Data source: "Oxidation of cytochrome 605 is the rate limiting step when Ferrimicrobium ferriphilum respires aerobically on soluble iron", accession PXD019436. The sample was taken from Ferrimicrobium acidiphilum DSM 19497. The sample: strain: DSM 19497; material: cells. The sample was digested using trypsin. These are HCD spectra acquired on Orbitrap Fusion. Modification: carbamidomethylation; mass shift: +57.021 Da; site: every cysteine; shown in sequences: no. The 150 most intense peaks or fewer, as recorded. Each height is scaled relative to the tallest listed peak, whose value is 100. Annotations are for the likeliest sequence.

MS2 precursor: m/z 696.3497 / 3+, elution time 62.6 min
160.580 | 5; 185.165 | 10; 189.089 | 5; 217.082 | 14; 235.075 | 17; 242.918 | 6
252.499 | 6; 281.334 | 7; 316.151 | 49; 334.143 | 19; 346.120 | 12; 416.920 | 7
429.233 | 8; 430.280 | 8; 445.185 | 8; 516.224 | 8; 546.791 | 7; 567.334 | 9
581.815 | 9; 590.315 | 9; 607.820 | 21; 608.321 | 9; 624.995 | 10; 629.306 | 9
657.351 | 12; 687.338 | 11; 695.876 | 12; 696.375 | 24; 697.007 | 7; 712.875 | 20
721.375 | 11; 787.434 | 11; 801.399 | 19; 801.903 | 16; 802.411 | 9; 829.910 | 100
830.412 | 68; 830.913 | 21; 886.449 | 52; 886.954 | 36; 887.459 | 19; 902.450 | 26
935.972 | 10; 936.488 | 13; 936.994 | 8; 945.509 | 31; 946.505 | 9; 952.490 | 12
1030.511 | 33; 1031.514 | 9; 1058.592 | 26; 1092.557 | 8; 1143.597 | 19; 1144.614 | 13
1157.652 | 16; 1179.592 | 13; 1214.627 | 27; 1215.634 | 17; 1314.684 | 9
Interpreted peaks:
ion	m/z
a2	189.089
b2	217.082
b3	316.151
int(GCQ)	346.120
b4	429.233
y4	430.280
int(GCQV)	445.185
y5	567.334
y11^2+	607.820
y11^2+ isotope	608.321
y12^2+	657.351
y13-NH3^2+	712.875
y13^2+	721.375
y7	787.434
y14^2+	801.399
y14^2+ isotope	801.903
y14^2+ 2nd isotope	802.411
y15^2+	829.910
y15^2+ isotope	830.412
y15^2+ 2nd isotope	830.913
y16^2+	886.449
y16^2+ isotope	886.954
y16^2+ 2nd isotope	887.459
y8	902.450
y17^2+	935.972
y9	1030.511
y9 isotope	1031.514
y10	1143.597
y11	1214.627
y11 isotope	1215.634
Best candidate: TDVLGCQVALQDGYHALAR
Estimated confidence: high
Molecular formula: C89H143N27O29S
Precursor error: +0.3 ppm
Intensity explained: 66%
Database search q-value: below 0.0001
Taxon: Ferrimicrobium acidiphilum
Residues the ladder does not order: T1-D2, G13-Y14, A16-R19